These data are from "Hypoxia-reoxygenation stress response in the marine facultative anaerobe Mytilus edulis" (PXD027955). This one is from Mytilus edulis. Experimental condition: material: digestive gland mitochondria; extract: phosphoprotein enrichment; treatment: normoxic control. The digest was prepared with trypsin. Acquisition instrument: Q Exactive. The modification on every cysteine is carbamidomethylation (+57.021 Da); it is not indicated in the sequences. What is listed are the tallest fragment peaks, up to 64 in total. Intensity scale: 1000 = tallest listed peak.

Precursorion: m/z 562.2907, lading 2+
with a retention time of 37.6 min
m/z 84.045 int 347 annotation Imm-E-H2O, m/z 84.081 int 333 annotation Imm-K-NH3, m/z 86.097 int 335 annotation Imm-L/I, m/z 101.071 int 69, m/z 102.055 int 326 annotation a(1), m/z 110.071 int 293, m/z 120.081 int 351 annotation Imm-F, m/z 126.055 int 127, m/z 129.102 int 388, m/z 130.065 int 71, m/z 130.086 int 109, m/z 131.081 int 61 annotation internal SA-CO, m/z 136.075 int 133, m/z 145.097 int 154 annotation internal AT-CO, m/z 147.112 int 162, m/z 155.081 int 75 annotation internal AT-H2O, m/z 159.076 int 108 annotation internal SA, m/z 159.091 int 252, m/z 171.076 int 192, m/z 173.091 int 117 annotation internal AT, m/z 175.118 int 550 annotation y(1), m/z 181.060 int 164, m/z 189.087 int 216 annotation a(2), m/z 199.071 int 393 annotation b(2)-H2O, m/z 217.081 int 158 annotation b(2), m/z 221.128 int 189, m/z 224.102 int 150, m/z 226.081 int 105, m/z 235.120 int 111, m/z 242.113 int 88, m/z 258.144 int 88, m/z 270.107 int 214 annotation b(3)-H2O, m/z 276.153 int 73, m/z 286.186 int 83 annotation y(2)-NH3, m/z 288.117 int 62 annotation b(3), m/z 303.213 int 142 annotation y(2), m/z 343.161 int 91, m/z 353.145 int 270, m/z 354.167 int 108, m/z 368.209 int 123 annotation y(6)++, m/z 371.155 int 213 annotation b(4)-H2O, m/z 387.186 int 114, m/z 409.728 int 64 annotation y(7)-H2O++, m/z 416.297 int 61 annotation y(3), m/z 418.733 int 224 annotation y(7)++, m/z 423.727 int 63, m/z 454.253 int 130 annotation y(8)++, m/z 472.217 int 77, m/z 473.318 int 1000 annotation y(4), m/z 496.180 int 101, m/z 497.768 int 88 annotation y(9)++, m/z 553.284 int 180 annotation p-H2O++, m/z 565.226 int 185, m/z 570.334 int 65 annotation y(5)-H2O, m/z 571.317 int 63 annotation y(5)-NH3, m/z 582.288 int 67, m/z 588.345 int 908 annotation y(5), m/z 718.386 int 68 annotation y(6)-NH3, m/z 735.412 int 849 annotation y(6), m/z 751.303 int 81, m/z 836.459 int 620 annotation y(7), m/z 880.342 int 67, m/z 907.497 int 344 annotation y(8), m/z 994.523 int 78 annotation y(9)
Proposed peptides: {"ESATFDGIKR": "99%"}
Elemental formula: C48H78N14O17
Calculated monoisotopic mass: 1122.5669 Da
Explained intensity: 70%
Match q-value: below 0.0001
Protein match: PXMP2 (MEDL_40082, A0A8S3SZI8)
Residues: 81-90
Precursor neutral mass: 1122.567 Da
Order taken from the database: none